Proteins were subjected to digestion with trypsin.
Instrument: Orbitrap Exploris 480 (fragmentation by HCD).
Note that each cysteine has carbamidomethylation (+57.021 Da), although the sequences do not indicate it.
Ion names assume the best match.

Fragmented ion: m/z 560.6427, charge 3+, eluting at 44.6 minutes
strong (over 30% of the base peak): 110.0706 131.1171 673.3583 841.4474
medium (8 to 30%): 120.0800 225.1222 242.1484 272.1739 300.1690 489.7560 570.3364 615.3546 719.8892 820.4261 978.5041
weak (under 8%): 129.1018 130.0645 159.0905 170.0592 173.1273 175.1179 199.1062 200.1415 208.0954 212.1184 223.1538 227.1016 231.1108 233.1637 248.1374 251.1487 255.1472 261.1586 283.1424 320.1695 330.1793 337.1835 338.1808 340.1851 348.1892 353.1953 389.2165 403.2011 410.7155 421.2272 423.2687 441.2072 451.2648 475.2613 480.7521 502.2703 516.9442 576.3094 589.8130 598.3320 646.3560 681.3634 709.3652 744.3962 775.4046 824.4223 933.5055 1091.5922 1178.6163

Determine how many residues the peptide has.
Residue count: 14.

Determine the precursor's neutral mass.
Neutral mass = 3 × (m/z − 1.00728) = 1678.906 Da.

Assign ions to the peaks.
y(1) +R (175.1179), y(3) +NN (403.2011), y(4) +V (502.2703), y(5) +I (615.3546), y(6) +E (744.3962), y(7) +P (841.4474), y(7)++ (421.2272), y(8) +H (978.5041), y(8)++ (489.7560), y(9) +L (1091.5922), y(10) +S (1178.6163), y(10)++ (589.8130), y(11)++ +L (646.3560), y(12)++ +F (719.8892), b(2) +LQ (242.1484), b(3) +F (389.2165), y(5)-NH3 (598.3320), y(7)-NH3 (824.4223), y(8)-H2O++ (480.7521), y(13)-NH3++ (775.4046), b(2)-NH3 (225.1222), internal-PE-CO (199.1062), internal-LH-CO (223.1538), internal-PE (227.1016), internal-FL-CO (233.1637), internal-LH (251.1487), internal-FL (261.1586), internal-SLH-H2O (320.1695), internal-FLS-H2O (330.1793), internal-SLH (338.1808), internal-PEI (340.1851), internal-FLS (348.1892), internal-LSLH (451.2648), imm H (110.0706), imm F (120.0800)

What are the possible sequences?
- LQFLSLHPEIVNNR: 99%

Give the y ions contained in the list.
y1, y3, y4, y5, y6, y7, y8, y9, y10, y11 and y12.